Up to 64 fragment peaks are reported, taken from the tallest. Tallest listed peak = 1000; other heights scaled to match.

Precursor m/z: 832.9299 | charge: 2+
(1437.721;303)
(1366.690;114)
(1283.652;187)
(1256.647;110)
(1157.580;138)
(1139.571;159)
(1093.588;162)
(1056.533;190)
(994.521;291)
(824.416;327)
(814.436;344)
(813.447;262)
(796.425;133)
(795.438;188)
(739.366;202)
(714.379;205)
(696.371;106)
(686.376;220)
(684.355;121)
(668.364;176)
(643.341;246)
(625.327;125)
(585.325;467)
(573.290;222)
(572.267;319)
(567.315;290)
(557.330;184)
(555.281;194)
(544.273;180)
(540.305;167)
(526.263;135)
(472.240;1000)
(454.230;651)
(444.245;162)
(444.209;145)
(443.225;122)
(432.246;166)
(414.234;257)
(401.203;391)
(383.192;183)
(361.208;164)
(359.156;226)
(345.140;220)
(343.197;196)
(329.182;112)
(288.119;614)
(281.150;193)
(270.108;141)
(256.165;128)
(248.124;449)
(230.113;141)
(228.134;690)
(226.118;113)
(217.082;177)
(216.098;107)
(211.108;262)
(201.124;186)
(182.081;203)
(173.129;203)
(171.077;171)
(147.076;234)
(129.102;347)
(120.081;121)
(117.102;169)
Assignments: b2 = 228.134, int ADT = 288.119, y7 = 824.416, b5 = 572.267, y13 = 1437.721, y9 = 994.521, b2-NH3 = 211.108, int TNE = 345.140, y1 = 182.081, y2 = 281.150, b12 = 1283.652, a5 = 544.273, y10 = 1093.588, int TNEV = 444.209, int ADT-H2O = 270.108, b4 = 443.225, b13-H2O = 1366.690, b3 = 329.182
What it could be:
1. VQTNEVGLKQADTVY | very strong
Mods: none
Elemental formula: C72H117N19O26
Precursor mass error: +2.1 ppm
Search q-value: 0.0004
Organism: Homo sapiens
Residues whose order the peaks leave open: V1-Q2, G7-L8, K9-D12

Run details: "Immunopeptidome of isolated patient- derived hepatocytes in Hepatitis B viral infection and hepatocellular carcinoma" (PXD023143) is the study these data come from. This one is from Homo sapiens. Recorded for this sample: extract: HLA-I bound peptides (immunoprecipitation). The peptides were analyzed without enzymatic digestion. Acquired on Orbitrap Fusion Lumos with HCD.